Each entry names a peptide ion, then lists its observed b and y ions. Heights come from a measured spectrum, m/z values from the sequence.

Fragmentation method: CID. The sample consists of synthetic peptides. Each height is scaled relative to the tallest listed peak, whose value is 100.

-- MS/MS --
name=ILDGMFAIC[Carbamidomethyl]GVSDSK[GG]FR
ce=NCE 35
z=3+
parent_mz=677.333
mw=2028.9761
mz,Int. [%],Annotation
227.175,8,b2
322.187,2,y2
326.182,2,y4++
342.202,3,b3
383.696,2,y5++
399.224,1,b4
427.212,3,y6++
476.746,1,y7++
505.257,2,y8++
530.264,4,b5
564.325,2,y3
585.272,10,y9++
641.814,11,y10++
651.357,7,y4
748.370,4,b7
750.867,31,y12++
766.384,4,y5
816.387,8,y13++
844.898,17,y14++
853.416,13,y6
854.905,1,b15++
861.454,3,b8
902.411,100,y15++
952.485,2,y7
958.953,13,y16++
1009.506,4,y8
1021.485,1,b9
1078.506,2,b10
1169.537,4,y9
1177.574,1,b11

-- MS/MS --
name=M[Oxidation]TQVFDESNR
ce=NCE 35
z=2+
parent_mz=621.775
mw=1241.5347
mz,Int. [%],Annotation
175.119,1,y1
249.090,15,b2
289.162,4,y2
310.635,3,y5++
376.194,25,y3
377.149,24,b3
476.217,53,b4
497.733,7,y8++
505.237,40,y4
548.257,3,y9++
738.313,9,b6
767.332,100,y6
866.400,55,y7
867.355,30,b7
954.387,5,b8
994.459,37,y8
1068.430,2,b9
1095.506,2,y9

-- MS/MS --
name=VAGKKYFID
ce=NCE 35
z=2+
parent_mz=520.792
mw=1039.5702
mz,Int. [%],Annotation
171.113,20,b2
228.134,3,b3
247.129,14,y2
343.181,1,y5++
356.229,9,b4
394.197,3,y3
397.732,3,b7++
407.229,3,y6++
435.740,99,y7++
454.274,77,b8++
471.258,100,y8++
484.324,10,b5
557.261,4,y4
647.388,16,b6
685.356,38,y5
794.456,36,b7
813.451,4,y6
870.472,57,y7
907.540,7,b8
941.509,9,y8

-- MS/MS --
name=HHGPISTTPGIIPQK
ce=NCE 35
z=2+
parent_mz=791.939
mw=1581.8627
mz,Int. [%],Annotation
275.125,25,b2
332.147,2,b3
372.224,35,y3
485.308,9,y4
493.246,2,b10++
521.301,1,y10++
542.283,2,b5
549.788,3,b11++
606.330,2,b12++
626.369,5,y12++
629.315,1,b6
654.857,4,b13++
655.414,4,y6
718.886,3,b14++
723.409,100,y14++
730.363,3,b7
752.466,14,y7
831.411,5,b8
853.514,7,y8
954.562,4,y9
1041.594,7,y10
1098.569,12,b11
1211.653,63,b12
1251.731,15,y12
1308.706,83,b13
1436.765,1,b14

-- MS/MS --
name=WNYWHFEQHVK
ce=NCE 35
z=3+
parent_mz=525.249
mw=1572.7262
mz,Int. [%],Annotation
246.181,4,y2
301.130,17,b2
394.208,8,y6++
462.738,12,y7++
464.193,4,b3
511.299,12,y4
555.778,21,y8++
637.309,67,y9++
640.341,4,y5
664.783,8,b9++
694.331,100,y10++
714.318,54,b10++
787.331,8,b5